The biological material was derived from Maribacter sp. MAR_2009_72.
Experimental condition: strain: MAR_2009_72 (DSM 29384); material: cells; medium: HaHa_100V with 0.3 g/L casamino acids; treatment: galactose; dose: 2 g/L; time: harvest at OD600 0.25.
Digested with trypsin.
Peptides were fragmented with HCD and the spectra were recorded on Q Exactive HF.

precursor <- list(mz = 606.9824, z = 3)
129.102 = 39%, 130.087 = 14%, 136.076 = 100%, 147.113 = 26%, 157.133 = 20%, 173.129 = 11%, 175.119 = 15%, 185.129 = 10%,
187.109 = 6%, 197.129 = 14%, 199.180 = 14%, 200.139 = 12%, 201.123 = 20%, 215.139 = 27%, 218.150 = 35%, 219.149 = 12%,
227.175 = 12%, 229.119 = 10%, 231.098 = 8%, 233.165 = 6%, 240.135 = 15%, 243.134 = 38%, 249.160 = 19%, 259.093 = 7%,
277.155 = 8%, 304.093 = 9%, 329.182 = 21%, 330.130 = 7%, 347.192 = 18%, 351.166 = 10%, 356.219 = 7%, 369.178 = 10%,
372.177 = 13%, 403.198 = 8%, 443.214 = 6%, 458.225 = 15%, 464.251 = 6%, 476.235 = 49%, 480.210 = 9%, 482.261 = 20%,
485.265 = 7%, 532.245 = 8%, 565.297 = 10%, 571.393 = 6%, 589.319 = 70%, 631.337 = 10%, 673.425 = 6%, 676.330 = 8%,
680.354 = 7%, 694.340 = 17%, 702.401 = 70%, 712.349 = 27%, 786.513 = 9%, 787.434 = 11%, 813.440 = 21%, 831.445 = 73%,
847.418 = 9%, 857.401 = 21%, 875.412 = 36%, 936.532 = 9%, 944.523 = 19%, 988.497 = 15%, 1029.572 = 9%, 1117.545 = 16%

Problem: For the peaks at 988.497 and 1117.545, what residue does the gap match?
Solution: Peak-to-peak difference 129.048; matches glutamate (E), residue mass 129.043.

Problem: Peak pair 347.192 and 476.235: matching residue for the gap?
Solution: Here the gap is 129.043, a match for glutamate (E) with its residue mass of 129.043.

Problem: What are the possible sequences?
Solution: (pyro)-QKELTEYLELLEEAK (0.99)

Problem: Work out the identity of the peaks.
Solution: {"129.102": "y1-H2O", "130.087": "y1-NH3", "136.076": "Y immonium", "147.113": "y1", "197.129": "int LT-H2O", "199.180": "int LL-CO", "200.139": "y2-H2O", "201.123": "y2-NH3", "215.139": "int LT", "218.150": "y2", "227.175": "int LL", "231.098": "int TE", "240.135": "b2", "243.134": "int EL", "249.160": "int YL-CO", "259.093": "int EE", "277.155": "int YL", "329.182": "y3-H2O", "330.130": "int EEA", "347.192": "y3", "351.166": "b3-H2O", "356.219": "int LEL", "369.178": "b3", "372.177": "int LEE", "443.214": "int LEEA", "458.225": "y4-H2O", "464.251": "b4-H2O", "476.235": "y4", "482.261": "b4", "565.297": "b5-H2O", "589.319": "y5", "694.340": "b6-H2O", "702.401": "y6", "712.349": "b6", "813.440": "y7-H2O", "831.445": "y7", "847.418": "a7", "857.401": "b7-H2O", "875.412": "b7", "944.523": "y8", "988.497": "b8", "1117.545": "b9"}

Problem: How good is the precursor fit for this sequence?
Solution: The error is -2.5 ppm, given a calculated m/z of 606.9839.

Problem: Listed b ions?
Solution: b2, b3, b4, b6, b7, b8 and b9.

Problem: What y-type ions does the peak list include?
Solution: y1, y2, y3, y4, y5, y6, y7 and y8.